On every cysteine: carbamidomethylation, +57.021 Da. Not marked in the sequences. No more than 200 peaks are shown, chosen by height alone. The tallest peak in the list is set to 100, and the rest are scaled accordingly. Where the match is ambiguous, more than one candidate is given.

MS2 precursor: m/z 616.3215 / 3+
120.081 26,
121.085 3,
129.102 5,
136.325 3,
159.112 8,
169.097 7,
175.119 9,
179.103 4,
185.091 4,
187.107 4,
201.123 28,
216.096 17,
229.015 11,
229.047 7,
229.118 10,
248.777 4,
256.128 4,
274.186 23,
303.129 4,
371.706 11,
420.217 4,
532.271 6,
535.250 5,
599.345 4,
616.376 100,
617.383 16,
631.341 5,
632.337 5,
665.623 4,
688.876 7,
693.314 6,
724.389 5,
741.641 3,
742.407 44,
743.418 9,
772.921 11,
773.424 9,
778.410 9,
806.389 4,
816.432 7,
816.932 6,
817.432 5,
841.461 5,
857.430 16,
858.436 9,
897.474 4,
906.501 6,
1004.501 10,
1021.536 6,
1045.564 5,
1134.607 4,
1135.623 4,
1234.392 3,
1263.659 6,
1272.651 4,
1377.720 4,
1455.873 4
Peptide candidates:
1. SQSPALELDKFLEDVR (confidence 99%)
Modified residues: none; Elemental formula: C81H131N21O28; Monoisotopic mass: 1845.9472 Da; Precursor error: -2.5 ppm; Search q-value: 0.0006; Protein match: Nuclear receptor-binding protein (NRBP1, Q9UHY1); Location: 383-398; Neutral mass: 1845.943 Da; Cleavage: one end was not made by the enzyme
Assignments:
mz,ion
175.119,y1
274.186,y2
631.341,y5
778.410,y6
906.501,y7
1021.536,y8
1134.607,y9
1263.659,y10
632.337,y10++
688.876,y11++
724.389,y12++
772.921,y13++
816.432,y14++
216.096,b2
303.129,b3
1004.501,y8-NH3
256.128,internal SPA
120.081,immonium F
121.085,immonium F 13C
773.424,y13++ 13C
816.932,y14++ 13C
817.432,y14++ 13C2

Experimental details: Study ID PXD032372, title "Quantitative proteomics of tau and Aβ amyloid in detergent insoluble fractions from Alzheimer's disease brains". Organism: Homo sapiens. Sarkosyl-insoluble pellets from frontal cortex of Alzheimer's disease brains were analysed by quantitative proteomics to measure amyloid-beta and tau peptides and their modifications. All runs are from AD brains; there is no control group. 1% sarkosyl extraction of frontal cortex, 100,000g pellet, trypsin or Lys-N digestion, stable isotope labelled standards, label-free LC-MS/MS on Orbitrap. Protease: trypsin. Precursors were fragmented using HCD; instrument: Orbitrap Eclipse.